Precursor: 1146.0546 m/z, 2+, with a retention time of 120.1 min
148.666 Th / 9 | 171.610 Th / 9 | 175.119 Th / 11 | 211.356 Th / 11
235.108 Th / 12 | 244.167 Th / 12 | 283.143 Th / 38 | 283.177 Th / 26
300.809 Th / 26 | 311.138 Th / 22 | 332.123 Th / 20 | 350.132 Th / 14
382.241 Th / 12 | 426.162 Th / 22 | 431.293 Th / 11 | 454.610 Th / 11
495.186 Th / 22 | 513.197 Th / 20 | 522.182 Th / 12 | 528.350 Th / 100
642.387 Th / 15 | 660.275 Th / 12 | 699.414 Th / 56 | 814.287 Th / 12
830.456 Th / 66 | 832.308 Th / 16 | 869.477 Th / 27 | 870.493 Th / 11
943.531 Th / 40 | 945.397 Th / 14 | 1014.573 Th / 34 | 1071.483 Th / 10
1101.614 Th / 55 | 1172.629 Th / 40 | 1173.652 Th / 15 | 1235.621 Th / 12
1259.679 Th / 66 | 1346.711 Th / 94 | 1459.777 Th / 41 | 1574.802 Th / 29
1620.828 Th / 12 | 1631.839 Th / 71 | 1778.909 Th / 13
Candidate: YFDSFGDLSSASAIMGNPK[+57.0215]VK (more likely than not, 70%)
What each peak is:
148.666 Th / 9 = ? | 171.610 Th / 9 = ? | 175.119 Th / 11 = ? | 211.356 Th / 11 = ?
235.108 Th / 12 = int. SF | 244.167 Th / 12 = ? | 283.143 Th / 38 = a2 | 283.177 Th / 26 = int. PK[+57.0215]
300.809 Th / 26 = ? | 311.138 Th / 22 = b2 | 332.123 Th / 20 = int. FDS-18 | 350.132 Th / 14 = int. FDS
382.241 Th / 12 = int. PK[+57.0215]V | 426.162 Th / 22 = b3 | 431.293 Th / 11 = y3 | 454.610 Th / 11 = ?
495.186 Th / 22 = b4-18 | 513.197 Th / 20 = b4 | 522.182 Th / 12 = ? | 528.350 Th / 100 = y4
642.387 Th / 15 = y5 | 660.275 Th / 12 = b5 | 699.414 Th / 56 = y6 | 814.287 Th / 12 = ?
830.456 Th / 66 = y7 | 832.308 Th / 16 = b7 | 869.477 Th / 27 = ? | 870.493 Th / 11 = ?
943.531 Th / 40 = y8 | 945.397 Th / 14 = b8 | 1014.573 Th / 34 = y9 | 1071.483 Th / 10 = ?
1101.614 Th / 55 = y10 | 1172.629 Th / 40 = y11 | 1173.652 Th / 15 = ? | 1235.621 Th / 12 = ?
1259.679 Th / 66 = y12 | 1346.711 Th / 94 = y13 | 1459.777 Th / 41 = y14 | 1574.802 Th / 29 = y15
1620.828 Th / 12 = ? | 1631.839 Th / 71 = y16 | 1778.909 Th / 13 = y17

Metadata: The material is from Rattus norvegicus. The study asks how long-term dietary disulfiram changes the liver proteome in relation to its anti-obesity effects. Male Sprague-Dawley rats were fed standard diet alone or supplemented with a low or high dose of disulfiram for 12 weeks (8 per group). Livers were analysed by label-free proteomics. Conditions of this sample: strain: Sprague-Dawley; material: liver; treatment: none (standard diet alone); dose: 0 mg/kg body weight; medium: standard diet; time: 12 weeks. Proteolytic enzyme: trypsin. Acquired on Q Exactive with HCD.